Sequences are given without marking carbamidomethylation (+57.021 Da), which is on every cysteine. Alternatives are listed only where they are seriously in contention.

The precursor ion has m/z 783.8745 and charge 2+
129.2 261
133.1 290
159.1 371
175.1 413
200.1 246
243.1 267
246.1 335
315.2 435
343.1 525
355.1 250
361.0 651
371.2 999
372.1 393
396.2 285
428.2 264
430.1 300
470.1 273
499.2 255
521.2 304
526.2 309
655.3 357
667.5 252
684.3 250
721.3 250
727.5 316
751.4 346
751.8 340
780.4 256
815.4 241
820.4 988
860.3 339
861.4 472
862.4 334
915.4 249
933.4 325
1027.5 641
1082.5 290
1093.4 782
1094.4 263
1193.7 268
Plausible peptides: {"EACICLGGNAGGLFK": "90%"}
Molecular formula: C66H107N19O21S2
Monoisotopic mass: 1565.7330 Da
Precursor error: +0.9 ppm
Share of listed intensity explained: 34%
Bond coverage: 6 of 14
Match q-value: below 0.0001
Protein: Uncharacterized protein (Tery_0837, Q117S4)
Residues: 112-126
Species: Trichodesmium erythraeum
Peak labels:
129.2 261 y1-H2O
133.1 290 n/a
159.1 371 n/a
175.1 413 n/a
200.1 246 n/a
243.1 267 n/a
246.1 335 n/a
315.2 435 n/a
343.1 525 b3-H2O
355.1 250 n/a
361.0 651 b3
371.2 999 n/a
372.1 393 n/a
396.2 285 n/a
428.2 264 n/a
430.1 300 n/a
470.1 273 n/a
499.2 255 n/a
521.2 304 y5
526.2 309 n/a
655.3 357 n/a
667.5 252 n/a
684.3 250 n/a
721.3 250 n/a
727.5 316 n/a
751.4 346 n/a
751.8 340 n/a
780.4 256 n/a
815.4 241 n/a
820.4 988 y9
860.3 339 n/a
861.4 472 b8
862.4 334 b8 iso1
915.4 249 y10-H2O
933.4 325 y10
1027.5 641 n/a
1082.5 290 n/a
1093.4 782 y11
1094.4 263 y11 iso1
1193.7 268 n/a

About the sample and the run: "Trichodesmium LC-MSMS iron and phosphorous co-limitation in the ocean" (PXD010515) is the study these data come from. Sample source (organism): Trichodesmium erythraeum IMS101. Conditions of this sample: strain: IMS101. Digestion of the proteins employed trypsin. These spectra were measured on Orbitrap Fusion. The fragment scans are low resolution (about ±0.5 m/z).